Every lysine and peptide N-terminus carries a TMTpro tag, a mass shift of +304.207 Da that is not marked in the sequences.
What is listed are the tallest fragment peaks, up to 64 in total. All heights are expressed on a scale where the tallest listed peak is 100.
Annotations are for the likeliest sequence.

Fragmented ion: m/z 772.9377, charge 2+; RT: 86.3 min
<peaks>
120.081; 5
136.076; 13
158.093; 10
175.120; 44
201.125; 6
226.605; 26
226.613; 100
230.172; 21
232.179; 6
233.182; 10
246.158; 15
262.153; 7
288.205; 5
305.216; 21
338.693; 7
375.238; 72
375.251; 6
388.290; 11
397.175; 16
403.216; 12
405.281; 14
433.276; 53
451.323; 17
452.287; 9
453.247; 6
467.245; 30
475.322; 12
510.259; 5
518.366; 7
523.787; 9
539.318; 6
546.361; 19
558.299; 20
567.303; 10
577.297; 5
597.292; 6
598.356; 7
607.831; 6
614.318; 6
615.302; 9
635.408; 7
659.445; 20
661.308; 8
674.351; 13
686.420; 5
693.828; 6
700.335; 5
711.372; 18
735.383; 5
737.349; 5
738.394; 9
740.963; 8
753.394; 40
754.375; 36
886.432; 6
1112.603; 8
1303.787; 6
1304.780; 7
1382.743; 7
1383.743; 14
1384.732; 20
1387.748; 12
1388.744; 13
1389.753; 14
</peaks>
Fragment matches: {"y3": 375.238, "b1": 433.276, "y1": 175.120, "y7-H2O": 753.394, "y7-NH3": 754.375, "cleaved tag": 305.216, "b3": 659.445, "b2": 546.361, "int(DPPS)": 397.175, "a1": 405.281, "y6": 674.351, "y1-NH3": 158.093, "y10": 1112.603, "a2": 518.366, "y2": 262.153, "y8": 886.432, "int(PPSDLS)": 597.292, "y5": 577.297, "int(PPSDL)": 510.259}
Suggested sequence: QLLDPPSDLSR
Confidence: 0.99
Runners-up: none
Mods: only the fixed ones | Chemical formula: C61[13C]7H114N16[15N]2O22 | Backbone bonds with an ion: 8 of 10 | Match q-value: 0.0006 | Precursor neutral mass: 1543.861 Da

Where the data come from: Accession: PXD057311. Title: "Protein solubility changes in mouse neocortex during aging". The sample originates from Mus musculus. Sample conditions: run type: fraction series; material: neocortex; fraction: basic pH fraction 64. enzyme=trypsin. Acquired on Orbitrap Exploris 480 with HCD.